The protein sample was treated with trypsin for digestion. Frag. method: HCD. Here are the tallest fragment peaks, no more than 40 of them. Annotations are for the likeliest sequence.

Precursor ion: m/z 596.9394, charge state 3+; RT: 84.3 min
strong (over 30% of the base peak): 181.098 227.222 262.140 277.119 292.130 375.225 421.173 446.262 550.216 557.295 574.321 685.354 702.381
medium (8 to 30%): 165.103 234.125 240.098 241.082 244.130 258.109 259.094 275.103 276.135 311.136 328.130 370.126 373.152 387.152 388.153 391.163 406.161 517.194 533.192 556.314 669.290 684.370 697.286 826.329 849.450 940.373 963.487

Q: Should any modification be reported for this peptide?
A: The answer is no.

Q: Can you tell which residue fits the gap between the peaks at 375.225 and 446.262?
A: A residue mass of 71.037, that of alanine (A), matches the observed gap of 71.037.

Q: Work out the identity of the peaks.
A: y2+ (262.140), y3+ (375.225), y4+ (446.262), y5+ (574.321), y6+ (702.381), y7+ (849.450), y8+ (963.487), b2+ (292.130), b3+ (421.173), b4+ (550.216), b5+ (697.286), b6+ (826.329), b7+ (940.373), y2-H2O+ (244.130), y5-H2O+ (556.314), y5-NH3+ (557.295), y6-H2O+ (684.370), y6-NH3+ (685.354), b2-NH3+ (275.103), b4-NH3+ (533.192), a5+ (669.290), internal QE-H2O (240.098), internal EE-H2O (241.082), internal QE (258.109), internal EE (259.094), internal FQ (276.135), internal EF (277.119), internal FEN-H2O (373.152), internal QEE (387.152), internal EEF-H2O (388.153), internal FEN (391.163), internal EEF (406.161)

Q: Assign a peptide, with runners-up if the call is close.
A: YQEEFENFQQALDK
Confidence: very strong
Close rivals: -

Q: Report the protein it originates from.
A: Protein ERGIC-53 precursor (lman1, A0AB13A3S9), residues 282 to 295.

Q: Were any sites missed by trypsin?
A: Zero.

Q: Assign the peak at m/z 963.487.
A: m/z 963.487 is identified as y8+, representing the last 8 residues (NFQQALDK), charge 1+.

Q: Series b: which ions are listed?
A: b2, b3, b4, b5, b6 and b7.